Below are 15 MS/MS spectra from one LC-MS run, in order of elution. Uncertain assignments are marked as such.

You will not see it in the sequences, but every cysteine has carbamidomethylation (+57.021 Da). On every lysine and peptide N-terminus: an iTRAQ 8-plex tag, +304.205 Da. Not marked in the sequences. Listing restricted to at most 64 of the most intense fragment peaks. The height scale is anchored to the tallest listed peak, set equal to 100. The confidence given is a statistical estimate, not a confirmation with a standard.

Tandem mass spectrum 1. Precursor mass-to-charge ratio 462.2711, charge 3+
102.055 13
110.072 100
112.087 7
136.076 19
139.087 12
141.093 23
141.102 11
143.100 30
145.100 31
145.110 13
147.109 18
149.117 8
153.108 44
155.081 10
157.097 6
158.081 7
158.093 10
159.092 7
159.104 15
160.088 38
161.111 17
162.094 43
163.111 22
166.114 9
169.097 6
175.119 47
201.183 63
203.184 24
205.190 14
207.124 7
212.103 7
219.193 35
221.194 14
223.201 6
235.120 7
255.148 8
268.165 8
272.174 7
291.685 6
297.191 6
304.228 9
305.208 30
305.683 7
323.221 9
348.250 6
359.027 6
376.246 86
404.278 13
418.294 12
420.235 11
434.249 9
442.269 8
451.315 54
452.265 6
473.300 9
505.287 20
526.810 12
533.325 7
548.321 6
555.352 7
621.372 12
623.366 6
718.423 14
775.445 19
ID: APHGPGLIYR
Certainty: near certain
Calculated monoisotopic mass: 1383.7930 Da
Specificity: one end was not made by the enzyme
Annotation:
m/z 110.072: H immonium
m/z 112.087: R-NH3 immonium
m/z 136.076: Y immonium
m/z 158.093: y1-NH3
m/z 175.119: y1
m/z 212.103: internal-GPG
m/z 268.165: internal-PGL
m/z 305.683: b3(2+)
m/z 348.250: a1
m/z 376.246: b1
m/z 473.300: b2
m/z 505.287: y9(2+)
m/z 621.372: y5
m/z 718.423: y6
m/z 775.445: y7

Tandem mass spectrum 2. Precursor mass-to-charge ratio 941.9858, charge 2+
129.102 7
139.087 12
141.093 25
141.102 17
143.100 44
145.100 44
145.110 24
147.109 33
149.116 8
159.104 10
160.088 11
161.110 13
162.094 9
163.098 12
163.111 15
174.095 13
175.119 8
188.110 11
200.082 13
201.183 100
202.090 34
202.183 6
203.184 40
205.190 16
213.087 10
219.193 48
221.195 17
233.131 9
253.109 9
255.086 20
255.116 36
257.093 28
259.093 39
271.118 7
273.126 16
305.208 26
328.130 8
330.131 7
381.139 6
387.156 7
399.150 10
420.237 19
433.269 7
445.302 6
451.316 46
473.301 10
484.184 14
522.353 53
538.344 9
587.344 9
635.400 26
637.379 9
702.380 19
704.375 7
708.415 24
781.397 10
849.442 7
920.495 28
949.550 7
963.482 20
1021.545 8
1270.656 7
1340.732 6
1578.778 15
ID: PANDFNPDADAK
Certainty: near certain
Calculated monoisotopic mass: 1881.9682 Da
Annotation:
m/z 445.302: a2
m/z 451.316: y1
m/z 473.301: b2
m/z 522.353: y2
m/z 587.344: b3
m/z 637.379: y3
m/z 708.415: y4
m/z 849.442: b5
m/z 920.495: y6
m/z 963.482: b6

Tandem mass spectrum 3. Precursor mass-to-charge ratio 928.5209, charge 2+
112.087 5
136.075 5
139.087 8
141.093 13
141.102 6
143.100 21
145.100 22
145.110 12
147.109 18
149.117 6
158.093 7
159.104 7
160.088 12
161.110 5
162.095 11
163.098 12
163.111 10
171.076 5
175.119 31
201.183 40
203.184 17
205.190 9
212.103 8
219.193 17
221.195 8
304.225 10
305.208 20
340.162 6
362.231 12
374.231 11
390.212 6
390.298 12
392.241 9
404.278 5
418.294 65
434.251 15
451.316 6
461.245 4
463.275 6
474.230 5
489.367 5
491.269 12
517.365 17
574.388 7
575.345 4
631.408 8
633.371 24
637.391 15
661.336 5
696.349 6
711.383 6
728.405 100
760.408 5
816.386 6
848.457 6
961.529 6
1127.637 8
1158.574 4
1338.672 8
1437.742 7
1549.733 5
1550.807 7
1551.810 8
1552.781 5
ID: LVGGPVAGGDPNQTIR isolated at M+1
Certainty: very likely
Calculated monoisotopic mass: 1854.0266 Da
Annotation:
m/z 112.087: R-NH3 immonium
m/z 158.093: y1-NH3
m/z 175.119: y1
m/z 212.103: internal-GGP
m/z 340.162: internal-PNQ
m/z 390.298: a1
m/z 418.294: b1
m/z 489.367: a2
m/z 517.365: b2
m/z 574.388: b3
m/z 631.408: b4
m/z 711.383: y6-NH3
m/z 728.405: y6
m/z 1127.637: b10
m/z 1338.672: y14
m/z 1437.742: y15
m/z 1550.807: b14-NH3
m/z 1551.810: b14-NH3 iso1

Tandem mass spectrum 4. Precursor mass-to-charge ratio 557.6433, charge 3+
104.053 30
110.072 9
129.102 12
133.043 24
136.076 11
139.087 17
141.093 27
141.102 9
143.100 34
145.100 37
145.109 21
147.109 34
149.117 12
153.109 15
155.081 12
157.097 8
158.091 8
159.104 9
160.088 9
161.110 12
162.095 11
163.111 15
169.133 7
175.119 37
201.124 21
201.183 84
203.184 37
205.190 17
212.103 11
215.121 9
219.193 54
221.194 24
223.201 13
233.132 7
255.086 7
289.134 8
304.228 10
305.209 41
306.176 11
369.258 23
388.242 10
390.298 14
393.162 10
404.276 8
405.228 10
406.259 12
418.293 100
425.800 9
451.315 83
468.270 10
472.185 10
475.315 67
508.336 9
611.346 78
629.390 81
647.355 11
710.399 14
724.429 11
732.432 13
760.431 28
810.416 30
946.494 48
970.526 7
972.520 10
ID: LGPGMADICK isolated at M+1
Certainty: near certain
Calculated monoisotopic mass: 1668.9153 Da
Annotation:
m/z 104.053: M immonium
m/z 133.043: C(cam) immonium
m/z 212.103: internal-GPG
m/z 305.209: whole tag
m/z 306.176: y2(2+)
m/z 390.298: a1
m/z 418.293: b1
m/z 451.315: y1
m/z 472.185: internal-PGMAD
m/z 475.315: b2
m/z 611.346: y2
m/z 629.390: b4
m/z 724.429: y3
m/z 732.432: a5
m/z 760.431: b5
m/z 946.494: b7

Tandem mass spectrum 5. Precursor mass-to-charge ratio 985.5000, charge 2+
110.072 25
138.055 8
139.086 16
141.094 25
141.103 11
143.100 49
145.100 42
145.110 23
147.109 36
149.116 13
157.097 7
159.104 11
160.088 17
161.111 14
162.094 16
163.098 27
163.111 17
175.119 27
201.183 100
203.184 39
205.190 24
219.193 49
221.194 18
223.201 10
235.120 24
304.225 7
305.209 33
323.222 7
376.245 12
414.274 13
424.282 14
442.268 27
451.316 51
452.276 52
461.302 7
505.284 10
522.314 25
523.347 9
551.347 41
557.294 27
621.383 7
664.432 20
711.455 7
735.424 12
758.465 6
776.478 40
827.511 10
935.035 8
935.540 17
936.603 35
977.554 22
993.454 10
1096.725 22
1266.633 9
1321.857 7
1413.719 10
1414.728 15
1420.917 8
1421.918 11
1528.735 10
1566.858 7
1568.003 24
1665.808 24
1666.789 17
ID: HDFSSDLENVPHLR
Certainty: near certain
Calculated monoisotopic mass: 1968.9960 Da
Specificity: one end was not made by the enzyme
Annotation:
m/z 110.072: H immonium
m/z 175.119: y1
m/z 305.209: whole tag
m/z 414.274: a1
m/z 442.268: b1
m/z 505.284: y4-NH3
m/z 522.314: y4
m/z 557.294: b2
m/z 621.383: y5
m/z 735.424: y6
m/z 977.554: y8
m/z 993.454: b6
m/z 1266.633: y11
m/z 1413.719: y12
m/z 1414.728: y12 iso1
m/z 1528.735: y13
m/z 1665.808: b12-NH3

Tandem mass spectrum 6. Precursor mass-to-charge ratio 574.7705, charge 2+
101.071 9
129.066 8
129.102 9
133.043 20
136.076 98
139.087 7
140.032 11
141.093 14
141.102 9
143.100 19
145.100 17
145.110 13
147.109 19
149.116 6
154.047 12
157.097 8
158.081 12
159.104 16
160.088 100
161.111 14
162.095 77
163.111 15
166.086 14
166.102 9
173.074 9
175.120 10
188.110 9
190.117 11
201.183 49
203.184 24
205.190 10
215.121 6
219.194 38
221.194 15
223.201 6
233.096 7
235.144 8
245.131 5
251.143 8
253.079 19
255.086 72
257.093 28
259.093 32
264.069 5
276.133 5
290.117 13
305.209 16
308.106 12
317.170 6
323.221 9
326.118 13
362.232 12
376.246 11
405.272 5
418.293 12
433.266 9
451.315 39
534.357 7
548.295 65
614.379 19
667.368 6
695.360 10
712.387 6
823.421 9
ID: GADFQCF
Certainty: likely
Annotation:
m/z 101.071: Q immonium
m/z 133.043: C(cam) immonium
m/z 166.086: y1
m/z 305.209: whole tag
m/z 308.106: y2-H2O
m/z 326.118: y2
m/z 362.232: b1
m/z 405.272: a2
m/z 433.266: b2
m/z 548.295: b3
m/z 667.368: a4
m/z 695.360: b4
m/z 823.421: b5

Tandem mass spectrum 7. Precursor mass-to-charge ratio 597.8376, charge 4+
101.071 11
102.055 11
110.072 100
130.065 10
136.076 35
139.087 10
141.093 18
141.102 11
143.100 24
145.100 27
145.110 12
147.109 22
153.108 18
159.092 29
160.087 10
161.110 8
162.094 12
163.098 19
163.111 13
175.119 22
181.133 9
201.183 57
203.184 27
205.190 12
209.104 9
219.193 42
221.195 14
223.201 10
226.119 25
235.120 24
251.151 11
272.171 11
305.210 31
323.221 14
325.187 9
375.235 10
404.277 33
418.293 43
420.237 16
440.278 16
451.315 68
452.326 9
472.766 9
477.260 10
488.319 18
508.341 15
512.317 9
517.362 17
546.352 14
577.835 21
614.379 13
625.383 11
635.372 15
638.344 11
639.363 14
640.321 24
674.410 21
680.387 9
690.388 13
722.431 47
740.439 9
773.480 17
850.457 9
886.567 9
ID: LQQVLHAGSGPCLPHLLSR isolated at M+1
Certainty: near certain
Calculated monoisotopic mass: 2386.3210 Da
Annotation:
m/z 101.071: Q immonium
m/z 110.072: H immonium
m/z 175.119: y1
m/z 375.235: y3
m/z 418.293: b1
m/z 488.319: y4
m/z 512.317: b6(2+)
m/z 546.352: b2
m/z 625.383: y5
m/z 639.363: b10-H2O(2+)
m/z 674.410: b3
m/z 722.431: y6
m/z 773.480: b4
m/z 886.567: b5

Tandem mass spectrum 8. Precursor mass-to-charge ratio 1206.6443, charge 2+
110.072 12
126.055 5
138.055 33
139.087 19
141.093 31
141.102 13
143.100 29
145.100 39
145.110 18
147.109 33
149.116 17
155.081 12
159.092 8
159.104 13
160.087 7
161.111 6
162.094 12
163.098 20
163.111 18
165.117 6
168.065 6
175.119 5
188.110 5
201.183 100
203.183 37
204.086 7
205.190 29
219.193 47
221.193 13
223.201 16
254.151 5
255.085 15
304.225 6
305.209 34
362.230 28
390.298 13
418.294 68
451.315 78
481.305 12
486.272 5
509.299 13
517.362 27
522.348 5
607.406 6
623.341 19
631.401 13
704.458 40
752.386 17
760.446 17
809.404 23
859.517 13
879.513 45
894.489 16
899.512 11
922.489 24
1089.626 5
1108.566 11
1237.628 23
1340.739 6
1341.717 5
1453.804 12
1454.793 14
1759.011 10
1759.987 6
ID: GFNEGLWEIENNPGVK isolated at M+1
Certainty: very likely
Calculated monoisotopic mass: 2410.2742 Da
Annotation:
m/z 159.092: W immonium
m/z 305.209: whole tag
m/z 362.230: b1
m/z 451.315: y1
m/z 481.305: a2
m/z 509.299: b2
m/z 607.406: y3
m/z 623.341: b3
m/z 704.458: y4
m/z 752.386: b4
m/z 809.404: b5
m/z 894.489: a6
m/z 922.489: b6
m/z 1108.566: b7

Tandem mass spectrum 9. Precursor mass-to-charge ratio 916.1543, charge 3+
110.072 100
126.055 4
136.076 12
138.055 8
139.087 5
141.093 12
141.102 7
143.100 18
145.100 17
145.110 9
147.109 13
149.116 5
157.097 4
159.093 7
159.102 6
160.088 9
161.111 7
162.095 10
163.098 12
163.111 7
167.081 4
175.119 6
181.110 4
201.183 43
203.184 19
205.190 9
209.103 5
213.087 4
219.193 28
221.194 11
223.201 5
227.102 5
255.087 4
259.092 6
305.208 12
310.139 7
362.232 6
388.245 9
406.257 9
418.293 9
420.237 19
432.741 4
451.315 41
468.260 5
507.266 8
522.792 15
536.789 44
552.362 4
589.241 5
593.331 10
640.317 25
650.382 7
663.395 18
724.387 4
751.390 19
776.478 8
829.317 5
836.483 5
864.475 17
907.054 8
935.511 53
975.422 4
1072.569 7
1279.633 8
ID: DSPFIAHILPAPPDCFPDK isolated at M+1
Certainty: near certain
Calculated monoisotopic mass: 2744.4457 Da
Annotation:
m/z 110.072: H immonium
m/z 181.110: internal-AH-CO
m/z 209.103: internal-AH
m/z 213.087: internal-PD
m/z 310.139: internal-PPD
m/z 420.237: b1
m/z 451.315: y1
m/z 507.266: b2
m/z 536.789: b7(2+)
m/z 593.331: b8(2+)
m/z 640.317: y8(2+)
m/z 663.395: y3
m/z 751.390: b4
m/z 836.483: a5
m/z 864.475: b5
m/z 935.511: b6
m/z 1072.569: b7
m/z 1279.633: y8

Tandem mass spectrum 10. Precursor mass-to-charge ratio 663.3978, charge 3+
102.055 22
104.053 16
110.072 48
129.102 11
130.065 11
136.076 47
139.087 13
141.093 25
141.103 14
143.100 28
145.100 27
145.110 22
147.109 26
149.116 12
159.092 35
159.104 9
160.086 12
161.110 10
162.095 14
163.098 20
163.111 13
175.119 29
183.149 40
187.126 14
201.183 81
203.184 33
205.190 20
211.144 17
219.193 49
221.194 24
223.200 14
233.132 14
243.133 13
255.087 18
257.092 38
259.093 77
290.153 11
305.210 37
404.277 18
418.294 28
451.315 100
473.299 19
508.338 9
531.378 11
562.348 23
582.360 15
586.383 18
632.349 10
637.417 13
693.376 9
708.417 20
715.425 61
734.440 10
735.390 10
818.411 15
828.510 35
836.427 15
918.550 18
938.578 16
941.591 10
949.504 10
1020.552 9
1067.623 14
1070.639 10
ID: PALELLEPIEQK
Certainty: near certain
Calculated monoisotopic mass: 1987.1815 Da
Annotation:
m/z 102.055: E immonium
m/z 305.210: whole tag
m/z 451.315: y1
m/z 473.299: b2
m/z 562.348: y2-NH3
m/z 586.383: b3
m/z 708.417: y3
m/z 715.425: b4
m/z 828.510: b5
m/z 918.550: y5
m/z 941.591: b6
m/z 1070.639: b7

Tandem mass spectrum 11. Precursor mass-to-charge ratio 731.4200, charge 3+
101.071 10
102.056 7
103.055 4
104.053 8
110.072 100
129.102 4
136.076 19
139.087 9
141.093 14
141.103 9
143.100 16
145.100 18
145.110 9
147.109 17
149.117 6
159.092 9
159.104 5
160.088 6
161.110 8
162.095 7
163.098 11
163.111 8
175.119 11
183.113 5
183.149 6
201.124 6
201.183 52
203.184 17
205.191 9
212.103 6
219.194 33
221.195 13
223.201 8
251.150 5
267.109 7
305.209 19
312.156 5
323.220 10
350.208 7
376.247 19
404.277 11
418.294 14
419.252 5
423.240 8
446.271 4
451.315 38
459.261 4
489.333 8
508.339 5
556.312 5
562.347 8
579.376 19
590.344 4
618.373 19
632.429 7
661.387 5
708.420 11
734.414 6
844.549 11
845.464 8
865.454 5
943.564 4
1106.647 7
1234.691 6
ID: ALELLFDQLHEGAK
Certainty: near certain
Calculated monoisotopic mass: 2191.2462 Da
Specificity: one end was not made by the enzyme
Annotation:
m/z 101.071: Q immonium
m/z 102.056: E immonium
m/z 110.072: H immonium
m/z 305.209: whole tag
m/z 376.247: b1
m/z 423.240: y5(2+)
m/z 451.315: y1
m/z 489.333: b2
m/z 562.347: y3-NH3
m/z 579.376: y3
m/z 618.373: b3
m/z 708.420: y4
m/z 734.414: b10-NH3(2+)
m/z 844.549: b5
m/z 845.464: y5
m/z 1106.647: b7
m/z 1234.691: b8

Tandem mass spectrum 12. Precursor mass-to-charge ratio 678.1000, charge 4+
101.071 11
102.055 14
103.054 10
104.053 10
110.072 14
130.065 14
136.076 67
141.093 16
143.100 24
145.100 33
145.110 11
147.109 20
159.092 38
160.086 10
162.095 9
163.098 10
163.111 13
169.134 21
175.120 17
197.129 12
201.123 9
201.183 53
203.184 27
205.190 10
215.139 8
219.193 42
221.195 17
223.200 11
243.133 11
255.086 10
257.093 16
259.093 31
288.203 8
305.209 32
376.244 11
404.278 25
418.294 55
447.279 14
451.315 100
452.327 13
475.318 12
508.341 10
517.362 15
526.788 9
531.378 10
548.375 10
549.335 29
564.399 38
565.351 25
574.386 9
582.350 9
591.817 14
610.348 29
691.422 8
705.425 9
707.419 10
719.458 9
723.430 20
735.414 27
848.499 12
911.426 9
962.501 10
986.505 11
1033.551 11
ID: AAYIYFTDFCPDNLFNK isolated at M+2
Certainty: very likely
Calculated monoisotopic mass: 2706.3613 Da
Annotation:
m/z 136.076: Y immonium
m/z 305.209: whole tag
m/z 376.244: b1
m/z 447.279: b2
m/z 451.315: y1
m/z 565.351: y2
m/z 582.350: a3
m/z 610.348: b3
m/z 705.425: b4-H2O
m/z 723.430: b4
m/z 911.426: y12(2+)
m/z 1033.551: b6

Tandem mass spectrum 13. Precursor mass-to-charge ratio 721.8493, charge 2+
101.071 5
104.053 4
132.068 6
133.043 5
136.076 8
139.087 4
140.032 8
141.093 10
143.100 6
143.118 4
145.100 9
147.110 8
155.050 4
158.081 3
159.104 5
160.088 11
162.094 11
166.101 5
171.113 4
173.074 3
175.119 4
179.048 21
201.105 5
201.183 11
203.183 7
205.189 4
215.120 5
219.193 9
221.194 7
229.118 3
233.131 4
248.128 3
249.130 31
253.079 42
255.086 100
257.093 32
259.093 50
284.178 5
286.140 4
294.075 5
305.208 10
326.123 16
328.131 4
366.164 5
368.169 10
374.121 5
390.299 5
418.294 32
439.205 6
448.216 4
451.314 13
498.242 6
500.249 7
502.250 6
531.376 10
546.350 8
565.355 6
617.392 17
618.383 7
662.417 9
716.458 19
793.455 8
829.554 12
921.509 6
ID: LLMMAGIDDC
Certainty: very likely
Calculated monoisotopic mass: 1441.6922 Da
Specificity: one end was not made by the enzyme
Annotation:
m/z 104.053: M immonium
m/z 133.043: C(cam) immonium
m/z 179.048: y1
m/z 294.075: y2
m/z 305.208: whole tag
m/z 390.299: a1
m/z 418.294: b1
m/z 531.376: b2
m/z 662.417: b3
m/z 793.455: b4
m/z 921.509: b6

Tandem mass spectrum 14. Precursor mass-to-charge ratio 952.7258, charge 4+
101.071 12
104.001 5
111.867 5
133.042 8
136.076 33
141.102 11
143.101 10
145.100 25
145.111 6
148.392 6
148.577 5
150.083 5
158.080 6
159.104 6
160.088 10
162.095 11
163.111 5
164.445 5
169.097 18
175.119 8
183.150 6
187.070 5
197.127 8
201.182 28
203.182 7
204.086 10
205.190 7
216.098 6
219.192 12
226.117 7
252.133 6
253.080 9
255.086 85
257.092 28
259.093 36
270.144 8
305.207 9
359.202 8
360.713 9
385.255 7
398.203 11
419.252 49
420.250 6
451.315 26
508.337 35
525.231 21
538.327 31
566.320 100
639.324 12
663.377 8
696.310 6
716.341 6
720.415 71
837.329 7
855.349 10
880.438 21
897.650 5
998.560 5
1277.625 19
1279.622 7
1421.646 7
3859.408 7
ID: NFPPSQDASGDLYTTSSQLTLPATQCPDGK isolated at M+3
Certainty: likely
Lower-ranked matches: NFPPSQ[Deamidated]DASGDLYTTSSQLTLPATQCPDGK isolated at M+2 - long shot
A deamidated peptide is hard to tell from a heavier isotope of the unmodified one.
Annotation for the first candidate:
m/z 101.071: Q immonium
m/z 133.042: C(cam) immonium
m/z 136.076: Y immonium
m/z 141.102: internal-PA-CO
m/z 169.097: internal-PA
m/z 187.070: internal-DA
m/z 216.098: internal-SQ
m/z 252.133: internal-PAT-H2O
m/z 270.144: internal-PAT
m/z 360.713: y4(2+)
m/z 398.203: internal-PATQ
m/z 419.252: b1
m/z 451.315: y1
m/z 508.337: y2
m/z 538.327: a2
m/z 566.320: b2
m/z 639.324: y9(2+)
m/z 663.377: b3
m/z 720.415: y4
m/z 880.438: y5
m/z 1277.625: y9

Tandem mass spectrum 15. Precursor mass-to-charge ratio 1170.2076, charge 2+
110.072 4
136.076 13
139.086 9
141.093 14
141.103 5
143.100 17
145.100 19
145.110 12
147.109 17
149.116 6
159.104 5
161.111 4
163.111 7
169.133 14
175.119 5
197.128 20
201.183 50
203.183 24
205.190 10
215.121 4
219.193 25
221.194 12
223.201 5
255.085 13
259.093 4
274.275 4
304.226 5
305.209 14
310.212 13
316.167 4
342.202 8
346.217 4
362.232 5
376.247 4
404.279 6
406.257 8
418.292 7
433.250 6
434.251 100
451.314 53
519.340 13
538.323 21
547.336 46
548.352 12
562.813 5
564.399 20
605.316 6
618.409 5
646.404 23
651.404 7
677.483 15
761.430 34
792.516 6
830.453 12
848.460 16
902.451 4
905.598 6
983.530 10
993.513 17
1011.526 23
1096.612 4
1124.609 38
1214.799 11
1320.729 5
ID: EIVDSYLPVILDIIK isolated at M+1
Certainty: near certain
Calculated monoisotopic mass: 2337.4021 Da
Annotation:
m/z 136.076: Y immonium
m/z 169.133: internal-PV-CO
m/z 197.128: internal-PV
m/z 305.209: whole tag
m/z 310.212: internal-LPV
m/z 342.202: internal-ILD
m/z 406.257: a1
m/z 434.251: b1
m/z 451.314: y1
m/z 519.340: a2
m/z 538.323: internal-PVILD
m/z 547.336: b2
m/z 564.399: y2
m/z 618.409: a3
m/z 646.404: b3
m/z 651.404: internal-PVILDI
m/z 677.483: y3
m/z 761.430: b4
m/z 792.516: y4
m/z 830.453: b5-H2O
m/z 848.460: b5
m/z 905.598: y5
m/z 983.530: a6
m/z 993.513: b6-H2O
m/z 1011.526: b6
m/z 1096.612: a7
m/z 1124.609: b7
m/z 1214.799: y8
m/z 1320.729: b9

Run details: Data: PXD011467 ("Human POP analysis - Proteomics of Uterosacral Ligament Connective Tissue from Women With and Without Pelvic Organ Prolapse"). The sample comes from Homo sapiens. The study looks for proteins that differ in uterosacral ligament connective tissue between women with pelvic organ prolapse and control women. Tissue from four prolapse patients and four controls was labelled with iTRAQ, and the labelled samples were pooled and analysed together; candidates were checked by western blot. Recorded for this sample: material: uterosacral ligament connective tissue. Digestion: trypsin. Mass spectrometer used: Q Exactive.